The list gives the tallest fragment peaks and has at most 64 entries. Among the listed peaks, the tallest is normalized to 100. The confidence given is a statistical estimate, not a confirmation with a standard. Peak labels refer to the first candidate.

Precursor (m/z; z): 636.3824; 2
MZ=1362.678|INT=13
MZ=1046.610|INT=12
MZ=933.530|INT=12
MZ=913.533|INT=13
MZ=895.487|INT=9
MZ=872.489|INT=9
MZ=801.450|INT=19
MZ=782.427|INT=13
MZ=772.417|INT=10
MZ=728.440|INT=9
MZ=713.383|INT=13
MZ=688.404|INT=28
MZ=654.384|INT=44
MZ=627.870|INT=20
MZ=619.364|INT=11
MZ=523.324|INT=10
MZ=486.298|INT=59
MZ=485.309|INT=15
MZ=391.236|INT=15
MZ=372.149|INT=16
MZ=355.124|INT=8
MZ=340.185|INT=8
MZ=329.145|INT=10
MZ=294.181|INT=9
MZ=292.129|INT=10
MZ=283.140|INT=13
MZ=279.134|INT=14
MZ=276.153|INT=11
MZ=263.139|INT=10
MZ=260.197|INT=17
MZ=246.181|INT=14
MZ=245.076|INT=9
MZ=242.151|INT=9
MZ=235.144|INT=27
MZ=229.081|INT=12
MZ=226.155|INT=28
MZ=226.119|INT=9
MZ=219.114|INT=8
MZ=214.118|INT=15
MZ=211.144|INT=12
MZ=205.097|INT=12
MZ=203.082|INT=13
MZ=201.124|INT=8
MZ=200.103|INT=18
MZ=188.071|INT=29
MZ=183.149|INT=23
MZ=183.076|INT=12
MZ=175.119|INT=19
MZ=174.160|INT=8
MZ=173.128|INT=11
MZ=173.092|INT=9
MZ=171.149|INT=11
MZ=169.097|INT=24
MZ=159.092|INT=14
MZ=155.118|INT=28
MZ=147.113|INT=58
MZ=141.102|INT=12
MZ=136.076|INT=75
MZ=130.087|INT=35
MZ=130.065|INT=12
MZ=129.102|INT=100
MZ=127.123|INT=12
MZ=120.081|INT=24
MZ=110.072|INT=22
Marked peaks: 147.113 y1, 246.181 y2, 933.530 y9, 1046.610 y10, 155.118 b1, 226.155 b2, 713.383 b7, 129.102 y1-H2O, 130.087 y1-NH3, 523.324 b5-H2O, 895.487 b9-H2O, 127.123 a1, 627.870 prec-NH3^2
Candidate peptides:
1. (+26.02)-KALTTGDISLVK [favoured]

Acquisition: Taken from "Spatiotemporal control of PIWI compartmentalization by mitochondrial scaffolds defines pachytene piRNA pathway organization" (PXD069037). The sample derives from Mus musculus. Protease for the digest: trypsin. What were the spectra measured on? Q Exactive. These are deconvoluted peaks, so an ion of higher charge, the precursor included, can appear at its 1+ m/z.